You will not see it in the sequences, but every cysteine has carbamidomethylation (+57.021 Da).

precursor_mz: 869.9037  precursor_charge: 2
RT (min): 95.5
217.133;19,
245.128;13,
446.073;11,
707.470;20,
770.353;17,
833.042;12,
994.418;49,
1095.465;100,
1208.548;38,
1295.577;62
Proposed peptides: {"GAAPFSITGQCNAMGTR": "90%"}
Modifications: only the fixed ones; Molecular formula: C71H115N23O24S2; Monoisotopic mass: 1737.7927 Da; Share of listed intensity explained: 87%; Backbone bonds with an ion: 5 of 16; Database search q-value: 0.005
Matched peaks: 1095.465 -> y10; 1295.577 -> y12; 994.418 -> y9; 1208.548 -> y11; 217.133 -> internal-PF-CO; 770.353 -> y14^2+; 245.128 -> internal-PF

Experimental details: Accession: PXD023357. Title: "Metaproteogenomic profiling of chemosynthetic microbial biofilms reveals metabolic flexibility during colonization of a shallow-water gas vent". The sample: organism: microbial mat metagenome (Epsilon- and Gammaproteobacteria); material: filamentous microbial biofilm; setting: shallow-water marine gas vent, about 3 m depth; extract: total protein, Laemmli buffer and urea, in-gel trypsin digest; method: label-free nanoLC-MS/MS, C18, Q Exactive HF, data-dependent acquisition. The enzyme used for digestion was trypsin.